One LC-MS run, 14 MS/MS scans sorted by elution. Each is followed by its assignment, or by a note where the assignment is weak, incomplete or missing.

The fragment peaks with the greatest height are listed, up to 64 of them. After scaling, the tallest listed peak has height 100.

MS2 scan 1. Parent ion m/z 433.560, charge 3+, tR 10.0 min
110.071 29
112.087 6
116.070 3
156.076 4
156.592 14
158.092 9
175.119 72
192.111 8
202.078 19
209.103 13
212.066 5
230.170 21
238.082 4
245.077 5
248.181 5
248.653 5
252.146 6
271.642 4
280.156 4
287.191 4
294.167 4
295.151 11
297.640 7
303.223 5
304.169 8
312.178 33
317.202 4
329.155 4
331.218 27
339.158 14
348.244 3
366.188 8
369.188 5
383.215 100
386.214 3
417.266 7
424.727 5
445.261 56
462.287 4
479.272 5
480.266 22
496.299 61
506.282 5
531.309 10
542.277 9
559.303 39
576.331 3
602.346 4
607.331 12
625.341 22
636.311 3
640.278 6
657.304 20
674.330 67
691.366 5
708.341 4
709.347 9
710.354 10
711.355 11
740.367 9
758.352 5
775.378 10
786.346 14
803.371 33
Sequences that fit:
1. [TMT6plex]-TNNDELAHR - confident, 99%
Ion assignments: H immonium = 110.071 | R-NH3 immonium = 112.087 | y2++ = 156.592 | y1-NH3 = 158.092 | y1 = 175.119 | y3++ = 192.111 | int(AH) = 209.103 | tag ion = 230.170 | int(DE) = 245.077 | y4++ = 248.653 | y2-H2O = 294.167 | y2-NH3 = 295.151 | a1 = 303.223 | y5-H2O++ = 304.169 | y2 = 312.178 | b1 = 331.218 | y3-NH3 = 366.188 | y3 = 383.215 | a2 = 417.266 | b2 = 445.261 | y4-NH3 = 479.272 | y4 = 496.299 | a3 = 531.309 | b3-NH3 = 542.277 | b3 = 559.303 | y5-H2O = 607.331 | y5 = 625.341 | b4-NH3 = 657.304 | b4 = 674.330 | y6 = 740.367 | a5 = 775.378 | b5-NH3 = 786.346 | b5 = 803.371

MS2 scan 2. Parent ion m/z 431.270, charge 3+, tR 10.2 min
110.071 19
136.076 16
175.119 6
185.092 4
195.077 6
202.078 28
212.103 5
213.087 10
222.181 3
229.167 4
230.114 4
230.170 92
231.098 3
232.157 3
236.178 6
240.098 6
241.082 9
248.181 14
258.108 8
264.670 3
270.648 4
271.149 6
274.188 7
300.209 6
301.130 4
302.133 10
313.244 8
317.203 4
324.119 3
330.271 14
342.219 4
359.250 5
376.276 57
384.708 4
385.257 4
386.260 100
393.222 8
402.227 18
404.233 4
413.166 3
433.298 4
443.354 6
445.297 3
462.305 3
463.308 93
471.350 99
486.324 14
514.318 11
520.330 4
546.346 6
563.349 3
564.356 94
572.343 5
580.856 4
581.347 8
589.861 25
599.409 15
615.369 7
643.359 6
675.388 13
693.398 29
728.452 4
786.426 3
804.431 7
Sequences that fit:
1. LK[TMT6plex]QETSK[TMT6plex] - confident, 99%
Ion assignments: int(ET-H2O) = 213.087 | int(QE-CO) = 230.114 | tag ion = 230.170 | int(ET) = 231.098 | y2++ = 232.157 | b2++ = 236.178 | int(QE-H2O) = 240.098 | int(QE) = 258.108 | b3++ = 300.209 | y1-NH3 = 359.250 | y1 = 376.276 | y5-H2O++ = 402.227 | a2 = 443.354 | y2-H2O = 445.297 | y2 = 463.308 | b2 = 471.350 | int(K[TMT6plex]Q) = 486.324 | y3-H2O = 546.346 | y3 = 564.356 | y6-H2O++ = 580.856 | y6-NH3++ = 581.347 | y6++ = 589.861 | b3 = 599.409 | int(K[TMT6plex]QE) = 615.369 | y4-H2O = 675.388 | y4 = 693.398 | b4 = 728.452 | y5-NH3 = 804.431

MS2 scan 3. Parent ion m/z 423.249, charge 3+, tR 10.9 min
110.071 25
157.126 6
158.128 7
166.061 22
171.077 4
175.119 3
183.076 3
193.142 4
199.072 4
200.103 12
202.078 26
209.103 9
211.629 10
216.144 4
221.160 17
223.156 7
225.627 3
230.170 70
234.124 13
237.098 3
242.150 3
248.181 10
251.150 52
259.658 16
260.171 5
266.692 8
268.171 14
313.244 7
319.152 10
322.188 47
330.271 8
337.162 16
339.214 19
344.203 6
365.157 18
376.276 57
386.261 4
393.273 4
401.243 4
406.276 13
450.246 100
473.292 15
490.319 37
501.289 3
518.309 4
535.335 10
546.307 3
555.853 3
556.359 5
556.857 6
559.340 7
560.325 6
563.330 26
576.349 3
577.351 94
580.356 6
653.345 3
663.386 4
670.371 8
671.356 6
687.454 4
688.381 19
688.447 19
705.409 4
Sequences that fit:
1. IHAQIQSNK[TMT6plex] - confident, 99%
Ion assignments: H immonium = 110.071 | int(AQ) = 200.103 | int(HA) = 209.103 | a2 = 223.156 | b4++ = 225.627 | tag ion = 230.170 | int(QI) = 242.150 | b2 = 251.150 | b3 = 322.188 | int(HAQ) = 337.162 | y4-H2O++ = 344.203 | y1 = 376.276 | b4 = 450.246 | y2-NH3 = 473.292 | y2 = 490.319 | a5 = 535.335 | b5-NH3 = 546.307 | y3-H2O = 559.340 | y3-NH3 = 560.325 | b5 = 563.330 | y3 = 577.351 | y4-NH3 = 688.381 | y4 = 705.409

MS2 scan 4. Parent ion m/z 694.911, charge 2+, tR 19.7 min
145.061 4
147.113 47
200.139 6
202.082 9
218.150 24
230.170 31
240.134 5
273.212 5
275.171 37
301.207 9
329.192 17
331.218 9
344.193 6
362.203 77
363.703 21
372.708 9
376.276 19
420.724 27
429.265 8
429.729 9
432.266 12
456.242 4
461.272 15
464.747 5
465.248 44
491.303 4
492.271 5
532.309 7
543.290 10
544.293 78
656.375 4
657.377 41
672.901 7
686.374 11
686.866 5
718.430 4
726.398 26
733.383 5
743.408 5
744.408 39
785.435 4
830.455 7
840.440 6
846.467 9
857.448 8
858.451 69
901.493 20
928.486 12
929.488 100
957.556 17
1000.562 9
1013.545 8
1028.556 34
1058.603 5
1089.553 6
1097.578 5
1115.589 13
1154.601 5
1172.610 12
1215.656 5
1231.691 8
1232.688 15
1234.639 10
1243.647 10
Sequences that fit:
1. [TMT6plex]-TTPAANIDK[TMT6plex] - leaning, 75%
Ion assignments: tag ion = 230.170 | b1 = 331.218 | y1 = 376.276 | b2 = 432.266 | y2 = 491.303 | y4 = 718.430 | b6 = 785.435 | y7 = 957.556 | b8 = 1013.545 | y8 = 1058.603

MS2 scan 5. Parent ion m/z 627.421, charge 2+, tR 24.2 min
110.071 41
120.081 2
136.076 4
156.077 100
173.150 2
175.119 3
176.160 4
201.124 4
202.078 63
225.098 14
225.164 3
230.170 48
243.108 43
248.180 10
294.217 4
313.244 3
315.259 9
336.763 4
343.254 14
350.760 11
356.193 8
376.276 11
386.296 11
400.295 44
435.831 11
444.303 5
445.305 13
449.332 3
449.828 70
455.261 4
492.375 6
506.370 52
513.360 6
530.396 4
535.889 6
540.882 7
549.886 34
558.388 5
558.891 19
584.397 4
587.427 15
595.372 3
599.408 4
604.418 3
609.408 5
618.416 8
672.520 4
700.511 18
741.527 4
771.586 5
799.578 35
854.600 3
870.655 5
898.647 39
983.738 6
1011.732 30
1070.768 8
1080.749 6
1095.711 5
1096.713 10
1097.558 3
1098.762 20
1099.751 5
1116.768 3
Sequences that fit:
1. [TMT6plex]-K[TMT6plex]IVVLSH - confident, 99%
Ion assignments: H immonium = 110.071 | y1 = 156.077 | int(LS) = 201.124 | y2-H2O = 225.098 | tag ion = 230.170 | y2 = 243.108 | y3 = 356.193 | b4++ = 449.828 | y4 = 455.261 | b5++ = 506.370 | b6-H2O++ = 540.882 | b6++ = 549.886 | b1 = 587.427 | precursor-H2O++ = 618.416 | a2 = 672.520 | b2 = 700.511 | a3 = 771.586 | b3 = 799.578 | a4 = 870.655 | b4 = 898.647 | a5 = 983.738 | b5 = 1011.732 | a6 = 1070.768 | b6-H2O = 1080.749 | b6 = 1098.762

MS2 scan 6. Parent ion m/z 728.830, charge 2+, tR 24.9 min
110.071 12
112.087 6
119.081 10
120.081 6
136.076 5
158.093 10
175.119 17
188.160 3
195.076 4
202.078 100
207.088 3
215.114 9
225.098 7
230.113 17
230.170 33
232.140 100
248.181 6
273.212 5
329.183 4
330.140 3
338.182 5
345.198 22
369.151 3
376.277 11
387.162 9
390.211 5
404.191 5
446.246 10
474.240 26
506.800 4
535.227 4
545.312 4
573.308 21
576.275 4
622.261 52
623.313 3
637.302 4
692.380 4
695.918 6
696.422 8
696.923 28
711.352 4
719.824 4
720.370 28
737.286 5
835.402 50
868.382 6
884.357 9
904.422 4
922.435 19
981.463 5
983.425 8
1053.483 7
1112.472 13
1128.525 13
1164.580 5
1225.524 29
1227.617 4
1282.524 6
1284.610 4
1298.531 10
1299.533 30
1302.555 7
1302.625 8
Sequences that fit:
1. [TMT6plex]-DEVFDSMGN[Deamidated]GR - confident, 99%
Ion assignments: R-NH3 immonium = 112.087 | F immonium = 120.081 | y1-NH3 = 158.093 | y1 = 175.119 | y2-NH3 = 215.114 | tag ion = 230.170 | y2 = 232.140 | y3-NH3 = 330.140 | b1 = 345.198 | y7++ = 369.151 | y4-NH3 = 387.162 | y4 = 404.191 | a2 = 446.246 | b2 = 474.240 | y5 = 535.227 | a3 = 545.312 | b3 = 573.308 | y6 = 622.261 | a4 = 692.380 | precursor-H2O++ = 719.824 | b4 = 720.370 | y7 = 737.286 | b5 = 835.402 | y8 = 884.357 | b6-H2O = 904.422 | b6 = 922.435 | y9 = 983.425 | b7 = 1053.483 | y10 = 1112.472 | b9 = 1225.524

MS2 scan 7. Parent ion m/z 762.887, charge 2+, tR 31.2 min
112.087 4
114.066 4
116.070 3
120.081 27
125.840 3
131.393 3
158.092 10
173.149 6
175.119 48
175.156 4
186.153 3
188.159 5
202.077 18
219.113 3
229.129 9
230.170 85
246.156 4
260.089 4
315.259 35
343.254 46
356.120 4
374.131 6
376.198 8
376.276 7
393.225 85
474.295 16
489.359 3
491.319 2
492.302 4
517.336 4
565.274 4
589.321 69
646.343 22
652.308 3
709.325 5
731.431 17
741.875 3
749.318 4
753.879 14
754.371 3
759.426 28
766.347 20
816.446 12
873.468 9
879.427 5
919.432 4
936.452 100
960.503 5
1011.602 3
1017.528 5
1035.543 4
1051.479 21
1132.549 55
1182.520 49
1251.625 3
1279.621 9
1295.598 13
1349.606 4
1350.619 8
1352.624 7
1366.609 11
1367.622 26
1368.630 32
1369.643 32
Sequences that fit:
1. [TMT6plex]-IMN[Deamidated]GIGGSGDFAR - confident, 99%
Ion assignments: R-NH3 immonium = 112.087 | F immonium = 120.081 | y1-NH3 = 158.092 | y1 = 175.119 | int(FA) = 219.113 | y2-NH3 = 229.129 | tag ion = 230.170 | y2 = 246.156 | int(SGD) = 260.089 | a1 = 315.259 | b1 = 343.254 | y3-NH3 = 376.198 | y3 = 393.225 | b2 = 474.295 | y5 = 565.274 | b3 = 589.321 | b4 = 646.343 | y6 = 652.308 | y7 = 709.325 | a5 = 731.431 | y8-NH3 = 749.318 | precursor-H2O++ = 753.879 | precursor-NH3++ = 754.371 | b5 = 759.426 | y8 = 766.347 | b6 = 816.446 | b7 = 873.468 | y9 = 879.427 | y10-NH3 = 919.432 | y10 = 936.452 | b8 = 960.503 | b9 = 1017.528 | y11 = 1051.479 | b10 = 1132.549 | y12 = 1182.520 | a11 = 1251.625 | b11 = 1279.621

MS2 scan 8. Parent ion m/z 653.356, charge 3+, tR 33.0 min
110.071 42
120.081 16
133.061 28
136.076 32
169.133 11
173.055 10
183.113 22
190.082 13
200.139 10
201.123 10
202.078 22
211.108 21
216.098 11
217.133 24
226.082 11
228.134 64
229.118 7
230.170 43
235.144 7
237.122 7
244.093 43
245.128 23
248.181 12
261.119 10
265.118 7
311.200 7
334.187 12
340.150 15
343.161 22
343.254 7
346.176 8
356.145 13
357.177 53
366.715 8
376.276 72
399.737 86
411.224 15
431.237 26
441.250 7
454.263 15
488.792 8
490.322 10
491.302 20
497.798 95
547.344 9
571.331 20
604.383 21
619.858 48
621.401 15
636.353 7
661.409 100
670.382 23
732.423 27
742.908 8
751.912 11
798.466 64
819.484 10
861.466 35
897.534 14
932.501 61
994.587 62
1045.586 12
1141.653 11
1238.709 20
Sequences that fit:
1. INEVYTPFPVHGLDK[TMT6plex] - confident, 99%
Ion assignments: H immonium = 110.071 | F immonium = 120.081 | Y immonium = 136.076 | a2 = 200.139 | int(EV-CO) = 201.123 | b2-NH3 = 211.108 | int(NE-CO) = 216.098 | int(PF-CO) = 217.133 | int(NE-H2O) = 226.082 | b2 = 228.134 | int(EV) = 229.118 | tag ion = 230.170 | int(YT-CO) = 237.122 | int(NE) = 244.093 | int(PF) = 245.128 | int(YT) = 265.118 | int(PVH) = 334.187 | b3-NH3 = 340.150 | int(NEV) = 343.161 | int(TPF) = 346.176 | b3 = 357.177 | y1 = 376.276 | y5++ = 399.737 | int(PFPV) = 441.250 | y7-H2O++ = 488.792 | y2 = 491.302 | y7++ = 497.798 | y8++ = 571.331 | y3 = 604.383 | y9++ = 619.858 | y4 = 661.409 | y10++ = 670.382 | y11-H2O++ = 742.908 | y11++ = 751.912 | y5 = 798.466 | y6 = 897.534 | y7 = 994.587 | y8 = 1141.653 | y9 = 1238.709

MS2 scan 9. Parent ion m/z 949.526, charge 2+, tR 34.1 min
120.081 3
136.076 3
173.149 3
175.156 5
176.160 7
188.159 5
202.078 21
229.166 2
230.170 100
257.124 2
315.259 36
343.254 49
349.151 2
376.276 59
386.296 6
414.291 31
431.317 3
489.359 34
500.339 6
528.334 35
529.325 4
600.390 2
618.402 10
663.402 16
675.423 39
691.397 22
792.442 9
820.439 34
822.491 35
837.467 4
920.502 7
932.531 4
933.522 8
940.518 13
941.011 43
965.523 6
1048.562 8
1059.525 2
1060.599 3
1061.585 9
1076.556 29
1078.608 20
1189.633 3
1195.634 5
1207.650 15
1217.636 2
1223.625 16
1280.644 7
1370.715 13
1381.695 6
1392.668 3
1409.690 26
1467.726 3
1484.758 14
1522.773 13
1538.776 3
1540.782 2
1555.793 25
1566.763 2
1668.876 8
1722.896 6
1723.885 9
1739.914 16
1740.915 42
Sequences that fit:
1. [TMT6plex]-IANYEQQFGEIK[TMT6plex] - confident, 99%
Ion assignments: F immonium = 120.081 | Y immonium = 136.076 | tag ion = 230.170 | int(QQ) = 257.124 | a1 = 315.259 | b1 = 343.254 | int(ANY) = 349.151 | y1 = 376.276 | a2 = 386.296 | b2 = 414.291 | y2 = 489.359 | a3 = 500.339 | b3 = 528.334 | y3-H2O = 600.390 | y3 = 618.402 | a4 = 663.402 | y4 = 675.423 | b4 = 691.397 | a5 = 792.442 | b5 = 820.439 | y5 = 822.491 | y6-NH3 = 933.522 | precursor-H2O++ = 940.518 | precursor-NH3++ = 941.011 | a7 = 1048.562 | b7-NH3 = 1059.525 | y7-H2O = 1060.599 | y7-NH3 = 1061.585 | b7 = 1076.556 | y7 = 1078.608 | y8-H2O = 1189.633 | a8 = 1195.634 | y8 = 1207.650 | b8 = 1223.625 | b9 = 1280.644 | y9 = 1370.715 | a10 = 1381.695 | b10-NH3 = 1392.668 | b10 = 1409.690 | y10-NH3 = 1467.726 | y10 = 1484.758 | b11 = 1522.773 | y11-NH3 = 1538.776 | y11 = 1555.793

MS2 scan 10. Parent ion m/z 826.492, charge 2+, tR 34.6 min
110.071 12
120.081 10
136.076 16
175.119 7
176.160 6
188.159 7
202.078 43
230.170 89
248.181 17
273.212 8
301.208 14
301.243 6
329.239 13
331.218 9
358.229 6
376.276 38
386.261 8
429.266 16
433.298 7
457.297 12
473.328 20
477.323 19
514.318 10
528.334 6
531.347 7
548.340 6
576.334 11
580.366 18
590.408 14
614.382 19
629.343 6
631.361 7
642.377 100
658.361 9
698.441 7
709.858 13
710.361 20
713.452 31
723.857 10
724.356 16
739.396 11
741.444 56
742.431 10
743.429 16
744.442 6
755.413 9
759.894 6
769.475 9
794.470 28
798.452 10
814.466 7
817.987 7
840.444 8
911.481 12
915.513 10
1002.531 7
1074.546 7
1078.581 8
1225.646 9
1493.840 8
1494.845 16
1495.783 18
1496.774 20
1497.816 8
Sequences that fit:
1. [TMT6plex]-TVSNLSLQFGK[TMT6plex] - fairly confident, 85%
Ion assignments: F immonium = 120.081 | tag ion = 230.170 | b1 = 331.218 | y1 = 376.276 | y2 = 433.298 | y3 = 580.366 | b4 = 631.361 | b5 = 744.442 | precursor-NH3++ = 817.987

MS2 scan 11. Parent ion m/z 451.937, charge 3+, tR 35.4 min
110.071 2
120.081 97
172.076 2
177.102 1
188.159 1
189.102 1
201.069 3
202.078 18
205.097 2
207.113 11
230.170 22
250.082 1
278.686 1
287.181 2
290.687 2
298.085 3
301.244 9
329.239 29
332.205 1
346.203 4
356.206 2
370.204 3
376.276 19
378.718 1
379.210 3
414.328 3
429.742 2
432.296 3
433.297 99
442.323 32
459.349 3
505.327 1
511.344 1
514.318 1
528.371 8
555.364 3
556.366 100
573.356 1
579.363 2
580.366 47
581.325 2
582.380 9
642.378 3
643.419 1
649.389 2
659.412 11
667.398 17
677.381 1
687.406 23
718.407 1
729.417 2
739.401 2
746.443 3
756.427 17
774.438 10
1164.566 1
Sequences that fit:
1. [TMT6plex]-VLNMSFGK[TMT6plex] - confident, 99%
Ion assignments: F immonium = 120.081 | int(FG-CO) = 177.102 | int(FG) = 205.097 | tag ion = 230.170 | y3++ = 290.687 | a1 = 301.244 | b1 = 329.239 | y1 = 376.276 | a2 = 414.328 | y2 = 433.297 | b2 = 442.323 | a3 = 528.371 | b3 = 556.366 | y3 = 580.366 | y4-H2O = 649.389 | a4 = 659.412 | y4 = 667.398 | b4 = 687.406 | a5 = 746.443 | b5-H2O = 756.427 | b5 = 774.438

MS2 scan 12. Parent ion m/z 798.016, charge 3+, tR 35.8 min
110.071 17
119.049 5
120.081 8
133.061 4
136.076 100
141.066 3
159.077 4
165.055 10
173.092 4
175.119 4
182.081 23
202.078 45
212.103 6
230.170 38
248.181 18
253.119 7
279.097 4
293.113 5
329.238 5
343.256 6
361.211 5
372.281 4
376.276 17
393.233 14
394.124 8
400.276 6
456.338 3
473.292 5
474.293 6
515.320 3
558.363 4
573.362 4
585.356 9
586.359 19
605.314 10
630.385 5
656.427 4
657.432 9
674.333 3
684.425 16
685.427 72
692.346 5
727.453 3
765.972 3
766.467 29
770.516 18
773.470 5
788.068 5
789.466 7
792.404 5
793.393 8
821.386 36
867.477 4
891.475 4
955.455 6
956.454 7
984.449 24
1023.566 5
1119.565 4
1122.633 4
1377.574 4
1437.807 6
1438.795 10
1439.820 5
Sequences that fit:
1. [TMT6plex]-YPDSEYYDDAQYEIGTAY - fairly confident, 90%
Ion assignments: Y immonium = 136.076 | y1 = 182.081 | tag ion = 230.170 | y2 = 253.119 | b1 = 393.233 | int(YDD) = 394.124 | b3 = 605.314 | b4-H2O = 674.333 | b4 = 692.346 | a5 = 793.393 | b5 = 821.386 | a6 = 956.454 | b6 = 984.449 | b9 = 1377.574

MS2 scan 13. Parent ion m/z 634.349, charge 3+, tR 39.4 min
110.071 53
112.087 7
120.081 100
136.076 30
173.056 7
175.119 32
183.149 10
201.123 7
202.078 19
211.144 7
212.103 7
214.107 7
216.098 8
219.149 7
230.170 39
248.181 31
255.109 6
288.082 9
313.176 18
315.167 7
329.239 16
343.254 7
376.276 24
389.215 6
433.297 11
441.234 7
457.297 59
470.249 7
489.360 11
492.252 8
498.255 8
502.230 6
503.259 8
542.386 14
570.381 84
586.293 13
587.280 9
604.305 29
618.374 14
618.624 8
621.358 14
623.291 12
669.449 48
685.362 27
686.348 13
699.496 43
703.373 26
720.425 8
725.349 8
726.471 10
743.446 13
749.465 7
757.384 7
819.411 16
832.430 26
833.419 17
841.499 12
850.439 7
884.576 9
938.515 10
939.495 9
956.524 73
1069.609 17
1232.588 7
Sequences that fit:
1. [TMT6plex]-VQLVGDDLFVT[Dehydrated]NVDR - doubtful, 30%
Ion assignments: R-NH3 immonium = 112.087 | F immonium = 120.081 | int(GD) = 173.056 | y1 = 175.119 | tag ion = 230.170 | int(GDD) = 288.082 | b1 = 329.239 | y3 = 389.215 | b2 = 457.297 | y4 = 503.259 | a3 = 542.386 | b3 = 570.381 | y5 = 586.293 | b4 = 669.449 | y6 = 685.362 | b5 = 726.471 | y7 = 832.430 | b6 = 841.499 | b7-H2O = 938.515 | b7-NH3 = 939.495 | b7 = 956.524 | b8 = 1069.609 | y11 = 1232.588

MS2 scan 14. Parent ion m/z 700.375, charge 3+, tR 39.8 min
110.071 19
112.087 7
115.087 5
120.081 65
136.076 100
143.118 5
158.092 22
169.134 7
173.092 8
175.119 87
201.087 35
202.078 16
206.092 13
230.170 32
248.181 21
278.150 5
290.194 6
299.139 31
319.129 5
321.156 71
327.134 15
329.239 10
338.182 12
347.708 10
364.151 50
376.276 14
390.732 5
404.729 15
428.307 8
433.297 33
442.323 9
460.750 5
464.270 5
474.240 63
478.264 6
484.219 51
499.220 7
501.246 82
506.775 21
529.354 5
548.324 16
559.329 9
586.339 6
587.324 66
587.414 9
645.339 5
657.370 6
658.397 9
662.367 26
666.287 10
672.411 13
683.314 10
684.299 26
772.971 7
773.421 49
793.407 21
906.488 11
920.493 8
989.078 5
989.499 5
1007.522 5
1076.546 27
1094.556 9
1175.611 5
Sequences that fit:
1. [TMT6plex]-VVTEDFSSVLMNDGK[TMT6plex] - confident, 99%
Ion assignments: F immonium = 120.081 | tag ion = 230.170 | b1 = 329.239 | y1 = 376.276 | b2 = 428.307 | y2 = 433.297 | b3 = 529.354 | y3 = 548.324 | y4-NH3 = 645.339 | b4 = 658.397 | y4 = 662.367 | b5 = 773.421 | y5 = 793.407 | y6 = 906.488 | b6 = 920.493 | b7 = 1007.522 | b8-H2O = 1076.546 | b8 = 1094.556 | b9-H2O = 1175.611

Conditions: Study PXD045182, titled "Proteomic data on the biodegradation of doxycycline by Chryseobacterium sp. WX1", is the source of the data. This one is from Chryseobacterium sp. P567. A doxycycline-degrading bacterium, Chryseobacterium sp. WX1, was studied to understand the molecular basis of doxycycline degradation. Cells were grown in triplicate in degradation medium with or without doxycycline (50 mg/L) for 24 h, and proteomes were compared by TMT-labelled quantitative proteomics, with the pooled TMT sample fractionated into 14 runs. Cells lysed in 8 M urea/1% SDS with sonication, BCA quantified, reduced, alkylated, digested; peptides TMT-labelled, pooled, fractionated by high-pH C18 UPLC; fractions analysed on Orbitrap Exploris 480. Experimental condition: strain: WX1; material: cells; time: 24 h; medium: doxycycline degradation medium. The peptides come from proteins digested with trypsin. Setup: Orbitrap Exploris 480, HCD.